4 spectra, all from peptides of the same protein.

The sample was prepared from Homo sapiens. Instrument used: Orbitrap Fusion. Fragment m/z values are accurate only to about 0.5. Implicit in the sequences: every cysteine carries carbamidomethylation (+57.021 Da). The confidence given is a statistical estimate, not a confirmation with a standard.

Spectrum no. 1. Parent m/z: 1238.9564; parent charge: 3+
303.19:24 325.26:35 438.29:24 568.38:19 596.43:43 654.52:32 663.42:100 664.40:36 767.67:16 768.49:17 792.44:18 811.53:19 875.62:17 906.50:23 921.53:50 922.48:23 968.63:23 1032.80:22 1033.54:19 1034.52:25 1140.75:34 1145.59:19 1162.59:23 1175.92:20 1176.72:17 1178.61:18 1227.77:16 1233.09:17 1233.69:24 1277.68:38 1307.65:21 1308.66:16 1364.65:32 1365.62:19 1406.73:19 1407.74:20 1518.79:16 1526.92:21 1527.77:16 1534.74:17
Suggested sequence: R[+10.0083]K[+8.0142]PPVPLDWAEVQSQGEETNASDQQNEPQLGLK[+8.0142]
Confidence: high, 99%
Competing matches: none found
Labelled peaks: b2 = 303.19, y3 = 325.26, y4 = 438.29, a5 = 568.38, b5 = 596.43, b11(2+) = 654.52, y6 = 663.42, y6 isotope = 664.40, y7 = 792.44, b14(2+) = 811.53, b15(2+) = 875.62, y8 = 906.50, b8 = 921.53, b8 isotope = 922.48, b17(2+) = 968.63, b18(2+) = 1032.80, y9 = 1034.52, b20(2+) = 1140.75, y10-NH3 = 1145.59, y10 = 1162.59, b21(2+) = 1175.92, b10 = 1178.61, precursor-H2O(3+) = 1233.09, y11 = 1277.68, b11 = 1307.65, b11 isotope = 1308.66, y12 = 1364.65, y12 isotope = 1365.62, b12 = 1406.73, b12 isotope = 1407.74, b27(2+) = 1526.92, b13 = 1534.74

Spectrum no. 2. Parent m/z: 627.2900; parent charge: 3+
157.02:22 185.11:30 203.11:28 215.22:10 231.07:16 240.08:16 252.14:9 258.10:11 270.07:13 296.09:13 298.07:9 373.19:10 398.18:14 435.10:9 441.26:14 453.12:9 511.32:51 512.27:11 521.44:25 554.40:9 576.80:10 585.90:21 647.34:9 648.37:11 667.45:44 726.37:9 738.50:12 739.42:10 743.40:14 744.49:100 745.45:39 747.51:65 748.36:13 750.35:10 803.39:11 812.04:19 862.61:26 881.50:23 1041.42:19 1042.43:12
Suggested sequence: GVTECYECHPK[+8.0142]PTQR[+10.0083]
Confidence: high, 99%
Competing matches: none found
Labelled peaks: b2 = 157.02, y1 = 185.11, b3-H2O = 240.08, b3 = 258.10, y2-NH3 = 296.09, y7(2+) = 441.26, y4 = 511.32, y4 isotope = 512.27, y8(2+) = 521.44, y9(2+) = 585.90, y5 = 647.34, y10(2+) = 667.45, y6-H2O = 726.37, y11-H2O(2+) = 738.50, y6 = 744.49, y6 isotope = 745.45, y11(2+) = 747.51, y12(2+) = 812.04, y13(2+) = 862.61, y7 = 881.50, y8 = 1041.42, y8 isotope = 1042.43

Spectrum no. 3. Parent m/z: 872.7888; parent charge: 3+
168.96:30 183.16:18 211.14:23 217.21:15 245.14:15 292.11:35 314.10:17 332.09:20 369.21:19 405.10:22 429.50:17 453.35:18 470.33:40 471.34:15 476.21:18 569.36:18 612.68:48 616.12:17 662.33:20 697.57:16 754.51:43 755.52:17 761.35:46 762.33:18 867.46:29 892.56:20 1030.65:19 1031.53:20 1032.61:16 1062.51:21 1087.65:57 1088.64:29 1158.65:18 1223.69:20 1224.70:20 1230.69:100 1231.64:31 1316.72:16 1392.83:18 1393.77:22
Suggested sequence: MCLAADVPLIESGTAGYLGQVTTIK[+8.0142]
Confidence: high, 99%
Competing matches: none found
Labelled peaks: b2 = 292.11, y3 = 369.21, b3 = 405.10, y4-NH3 = 453.35, y4 = 470.33, y4 isotope = 471.34, b4 = 476.21, y5 = 569.36, b6 = 662.33, y6 = 697.57, y7 = 754.51, y7 isotope = 755.52, b7 = 761.35, b7 isotope = 762.33, y8 = 867.46, y9 = 1030.65, y10 = 1087.65, y10 isotope = 1088.64, y11 = 1158.65, y13 = 1316.72

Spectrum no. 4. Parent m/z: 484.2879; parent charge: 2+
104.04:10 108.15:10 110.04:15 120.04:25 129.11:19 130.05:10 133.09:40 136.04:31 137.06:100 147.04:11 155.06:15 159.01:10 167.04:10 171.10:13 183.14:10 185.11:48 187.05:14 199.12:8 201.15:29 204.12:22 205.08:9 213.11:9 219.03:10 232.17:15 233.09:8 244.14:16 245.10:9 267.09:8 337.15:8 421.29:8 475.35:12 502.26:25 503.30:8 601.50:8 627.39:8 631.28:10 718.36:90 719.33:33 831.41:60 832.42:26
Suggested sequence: K[+8.0142]LSEFGIR[+10.0083]
Confidence: high, 99%
Competing matches: none found
Labelled peaks: F immonium = 120.04, y1-H2O = 167.04, y1 = 185.11, b2-H2O = 232.17, b3 = 337.15, precursor-H2O(2+) = 475.35, y4 = 502.26, y4 isotope = 503.30, y5 = 631.28, y6 = 718.36, y6 isotope = 719.33, y7 = 831.41, y7 isotope = 832.42

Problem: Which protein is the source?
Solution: SUMO-activating enzyme subunit 2 (UBA2, Q9UBT2).

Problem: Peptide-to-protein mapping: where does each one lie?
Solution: MCLAADVPLIESGTAGYLGQVTTIK (128-152), GVTECYECHPKPTQR (154-168), RKPPVPLDWAEVQSQGEETNASDQQNEPQLGLK (276-308), KLSEFGIR (505-512).

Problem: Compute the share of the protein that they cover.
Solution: A total of 81 of 640 residues (13%).